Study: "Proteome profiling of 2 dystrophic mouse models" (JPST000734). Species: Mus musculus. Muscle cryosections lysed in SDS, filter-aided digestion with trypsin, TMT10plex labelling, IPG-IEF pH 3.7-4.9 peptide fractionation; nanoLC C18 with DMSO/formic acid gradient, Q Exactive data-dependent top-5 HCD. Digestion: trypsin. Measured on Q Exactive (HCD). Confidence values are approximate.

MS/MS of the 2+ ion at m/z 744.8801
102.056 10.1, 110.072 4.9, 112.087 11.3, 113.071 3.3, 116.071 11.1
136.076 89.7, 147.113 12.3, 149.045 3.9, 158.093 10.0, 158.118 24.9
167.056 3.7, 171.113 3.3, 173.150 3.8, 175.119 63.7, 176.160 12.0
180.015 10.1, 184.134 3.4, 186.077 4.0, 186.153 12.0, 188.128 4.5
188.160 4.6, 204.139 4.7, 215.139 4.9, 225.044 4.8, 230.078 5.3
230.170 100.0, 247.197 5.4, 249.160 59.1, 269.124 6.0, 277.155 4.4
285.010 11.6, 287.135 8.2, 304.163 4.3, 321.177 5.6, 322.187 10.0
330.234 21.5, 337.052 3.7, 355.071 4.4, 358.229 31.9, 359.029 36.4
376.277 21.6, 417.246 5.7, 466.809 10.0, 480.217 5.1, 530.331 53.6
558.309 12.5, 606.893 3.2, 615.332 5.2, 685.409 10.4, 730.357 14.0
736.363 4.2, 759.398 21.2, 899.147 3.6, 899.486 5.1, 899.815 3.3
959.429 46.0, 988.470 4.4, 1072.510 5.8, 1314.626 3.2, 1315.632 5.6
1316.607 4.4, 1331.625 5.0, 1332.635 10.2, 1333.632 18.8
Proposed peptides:
1) (+229.16)-QE(+14.02)GGDNDLIER - 90%
PTMs: a TMT 6/10/11-plex tag on the N-terminus and methylation on E2 | Molecular formula: C58[13C]4H102N17[15N]O24 | Monoisotopic mass: 1487.7419 Da | Mass error: +2.5 ppm | Share of listed intensity explained: 48% | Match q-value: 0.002 | Protein: Adenylosuccinate lyase (Adsl, P54822) | Taxon: Mus musculus | Observed mass: 1487.746 Da
Fragment annotation:
* 102.056 = imm(E)
* 112.087 = imm(R-NH3)
* 158.093 = y1-NH3
* 175.119 = y1
* 230.078 = int. GGD
* 230.170 = cleaved tag
* 287.135 = y2-NH3
* 304.163 = y2
* 330.234 = a1
* 358.229 = b1
* 417.246 = y3
* 530.331 = y4
* 558.309 = b3
* 615.332 = b4
* 730.357 = b5
* 736.363 = p-NH3++
* 759.398 = y6
* 959.429 = b7
* 988.470 = y9
* 1072.510 = b8